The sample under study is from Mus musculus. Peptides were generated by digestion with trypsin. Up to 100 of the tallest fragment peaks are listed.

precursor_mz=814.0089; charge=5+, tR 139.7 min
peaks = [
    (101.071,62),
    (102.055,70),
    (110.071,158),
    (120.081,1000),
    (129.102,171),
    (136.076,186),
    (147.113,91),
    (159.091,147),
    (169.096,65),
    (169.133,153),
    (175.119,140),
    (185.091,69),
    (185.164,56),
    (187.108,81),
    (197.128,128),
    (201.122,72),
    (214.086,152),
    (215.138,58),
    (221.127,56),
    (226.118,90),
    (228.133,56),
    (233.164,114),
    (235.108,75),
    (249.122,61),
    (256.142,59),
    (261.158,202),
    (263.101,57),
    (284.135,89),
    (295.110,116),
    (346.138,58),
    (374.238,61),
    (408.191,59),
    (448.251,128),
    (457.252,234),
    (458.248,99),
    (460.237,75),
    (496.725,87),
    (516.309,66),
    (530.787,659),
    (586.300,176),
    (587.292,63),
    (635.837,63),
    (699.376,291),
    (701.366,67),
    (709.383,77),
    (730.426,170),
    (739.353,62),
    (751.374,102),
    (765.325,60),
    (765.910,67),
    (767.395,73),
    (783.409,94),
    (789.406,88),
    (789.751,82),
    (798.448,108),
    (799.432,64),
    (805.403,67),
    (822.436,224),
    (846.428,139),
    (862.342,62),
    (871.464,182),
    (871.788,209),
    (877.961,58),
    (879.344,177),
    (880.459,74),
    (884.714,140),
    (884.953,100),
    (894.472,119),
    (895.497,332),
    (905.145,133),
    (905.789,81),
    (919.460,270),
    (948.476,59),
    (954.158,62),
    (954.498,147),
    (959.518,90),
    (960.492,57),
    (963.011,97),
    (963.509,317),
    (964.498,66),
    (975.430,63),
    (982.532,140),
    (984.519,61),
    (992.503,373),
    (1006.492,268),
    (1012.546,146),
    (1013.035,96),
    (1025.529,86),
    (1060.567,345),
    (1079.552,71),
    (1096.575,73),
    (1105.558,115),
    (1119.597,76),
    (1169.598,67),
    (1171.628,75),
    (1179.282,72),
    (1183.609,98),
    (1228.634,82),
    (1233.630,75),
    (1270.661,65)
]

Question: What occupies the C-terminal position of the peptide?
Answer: K, that is, lysine.

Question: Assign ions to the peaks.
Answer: 147.113: y1 | 261.158: y3 | 374.238: y4 | 516.309: y6 | 846.428: y9 | 959.518: y10 | 1096.575: y11 | 894.472: y18++ | 963.011: y19++ | 1012.546: y20++ | 1183.609: y23++ | 789.406: y23+++ | 822.436: y24+++ | 871.464: y25+++ | 905.145: y26+++ | 954.158: y27+++ | 992.503: y28+++ | 1025.529: y29+++ | 295.110: b2 | 408.191: b3 | 765.325: b7 | 129.102: y1-H2O | 187.108: y2-NH3 | 1079.552: y11-NH3 | 954.498: y19-NH3++ | 862.342: b8-NH3 | 975.430: b9-NH3 | 228.133: internal LGG | 101.071: immonium Q | 102.055: immonium E | 110.071: immonium H | 120.081: immonium F

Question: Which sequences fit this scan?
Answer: FM[+15.9949]IGNGENLVDFTFVENVVHGHILAAEHLSQDAALGGK
Chance of being right: 99%
Probably co-isolated: LRPLSYPQTDVFLIC[+57.0215]FSLVSPASFENVR, 4+, precursor 814.68. Ions: 175.119: y1 | 730.426: b6 | 751.374: y6 | 919.460: y8 | 1006.492: y9 | 1105.558: y10